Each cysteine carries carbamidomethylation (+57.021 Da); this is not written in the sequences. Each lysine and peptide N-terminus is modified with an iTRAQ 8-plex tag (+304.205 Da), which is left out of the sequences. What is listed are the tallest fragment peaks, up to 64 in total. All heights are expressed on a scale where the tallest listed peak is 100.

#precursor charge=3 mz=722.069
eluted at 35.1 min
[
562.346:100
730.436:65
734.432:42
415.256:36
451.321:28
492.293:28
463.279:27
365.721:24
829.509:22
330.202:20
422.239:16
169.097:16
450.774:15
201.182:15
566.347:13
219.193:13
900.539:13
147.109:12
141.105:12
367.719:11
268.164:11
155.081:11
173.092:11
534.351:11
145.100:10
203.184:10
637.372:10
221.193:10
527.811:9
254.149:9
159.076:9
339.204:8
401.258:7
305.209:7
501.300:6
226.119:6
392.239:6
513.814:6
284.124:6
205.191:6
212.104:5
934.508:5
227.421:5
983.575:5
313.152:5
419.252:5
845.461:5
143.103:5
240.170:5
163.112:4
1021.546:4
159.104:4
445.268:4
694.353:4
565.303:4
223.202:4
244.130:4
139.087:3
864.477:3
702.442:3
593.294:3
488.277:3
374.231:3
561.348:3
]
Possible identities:
1. SAVPAVATAASAEPADK (prob. 99%)
Molecular formula: C80[13C]14H158N24[15N]2O31
Theoretical neutral mass: 2163.1997 Da
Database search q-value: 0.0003
Fragment annotation:
451.321: y1+
566.347: y2+
637.372: y3+
734.432: y4+
367.719: y4++
934.508: y6+
1021.546: y7+
392.239: b1+
463.279: b2+
562.346: b3+
730.436: b5+
829.509: b6+
900.539: b7+
845.461: y5-H2O+
445.268: b2-H2O+
983.575: b8-H2O+
534.351: a3+
702.442: a5+
155.081: int. AT-H2O
159.076: int. AS
169.097: int. PA
173.092: int. AT
226.119: int. ATA-H2O
244.130: int. ATA
268.164: int. AVP
284.124: int. PAD
339.204: int. AVPA
305.209: tag ion

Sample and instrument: Sample from Capra hircus. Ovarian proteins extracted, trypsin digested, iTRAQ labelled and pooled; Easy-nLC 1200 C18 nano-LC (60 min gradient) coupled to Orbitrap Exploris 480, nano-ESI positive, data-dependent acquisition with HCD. The sample: strain: Anhui white goat; material: ovary; itraq mix: prepubertal and pubertal ovaries. Protein cleavage by trypsin.